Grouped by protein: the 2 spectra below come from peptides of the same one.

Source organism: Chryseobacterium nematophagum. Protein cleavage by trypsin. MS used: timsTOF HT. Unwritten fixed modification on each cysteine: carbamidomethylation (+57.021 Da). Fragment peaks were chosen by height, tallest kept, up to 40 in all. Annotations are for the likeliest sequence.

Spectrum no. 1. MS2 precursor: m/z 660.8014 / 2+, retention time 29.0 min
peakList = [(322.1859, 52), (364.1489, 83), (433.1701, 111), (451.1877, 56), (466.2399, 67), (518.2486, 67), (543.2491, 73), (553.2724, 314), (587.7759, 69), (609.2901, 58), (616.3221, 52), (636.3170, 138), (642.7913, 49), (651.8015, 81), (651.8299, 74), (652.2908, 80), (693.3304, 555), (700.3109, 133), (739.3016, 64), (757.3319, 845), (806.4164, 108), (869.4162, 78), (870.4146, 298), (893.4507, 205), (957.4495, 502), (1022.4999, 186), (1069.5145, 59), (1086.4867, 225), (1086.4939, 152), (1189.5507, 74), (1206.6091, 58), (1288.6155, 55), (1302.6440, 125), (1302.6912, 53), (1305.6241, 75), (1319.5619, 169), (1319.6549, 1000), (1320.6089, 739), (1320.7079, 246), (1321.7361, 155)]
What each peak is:
  466.2399 y4
  553.2724 y5
  700.3109 y6
  757.3319 y7
  870.4146 y8
  957.4495 y9
  1086.4867 y10
  364.1489 b3
  451.1877 b4
  693.3304 y7-CH4SO
  806.4164 y8-CH4SO
  893.4507 y9-CH4SO
  433.1701 b4-H2O
  651.8015 precursor-H2O++
  652.2908 precursor-NH3++
Suggested sequence: AYESLGM[+15.9949]SGFSR
Conf.: 0.99

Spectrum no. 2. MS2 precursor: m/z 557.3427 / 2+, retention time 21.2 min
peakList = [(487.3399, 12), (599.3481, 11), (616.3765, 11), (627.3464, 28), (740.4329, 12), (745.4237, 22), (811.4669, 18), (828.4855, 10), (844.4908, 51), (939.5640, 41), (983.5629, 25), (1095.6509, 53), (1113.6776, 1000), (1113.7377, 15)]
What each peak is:
  487.3399 y4
  616.3765 y5
  745.4237 y6
  844.4908 y7
  627.3464 b5
  740.4329 b6
  811.4669 b7
  939.5640 b8
  599.3481 y5-NH3
  983.5629 y8-NH3
  1113.6776 precursor
Suggested sequence: IRVEEIAKR
Conf.: 0.99

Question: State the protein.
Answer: D-alanine--D-alanine ligase (ddl, A0A3M7LDL0).

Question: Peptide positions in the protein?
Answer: IRVEEIAKR (254-262), AYESLGMSGFSR (263-274).

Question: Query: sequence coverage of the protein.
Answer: Residues covered: 21; residues in the protein: 329; coverage: 6%.